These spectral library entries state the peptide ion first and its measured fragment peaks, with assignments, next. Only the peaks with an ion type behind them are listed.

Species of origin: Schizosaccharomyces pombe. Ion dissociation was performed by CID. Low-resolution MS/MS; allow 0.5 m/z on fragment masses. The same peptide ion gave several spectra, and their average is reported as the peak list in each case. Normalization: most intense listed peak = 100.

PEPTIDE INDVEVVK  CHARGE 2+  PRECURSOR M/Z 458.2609
```
147.10; 6 = y1
211.10; 5 = b2-NH3
228.10; 15 = b2
343.20; 11 = b3
345.30; 8 = y3
425.30; 8 = b4-NH3
474.40; 22 = y4
475.30; 4 = y4 M+1
573.40; 23 = y5
574.50; 4 = y5 M+1
653.30; 5 = b6-NH3
688.40; 100 = y6
689.40; 21 = y6 M+1
785.40; 11 = y7-NH3
786.50; 4 = y7-NH3 M+1
802.40; 37 = y7
803.50; 10 = y7 M+1
```
Estimated confidence: 0.99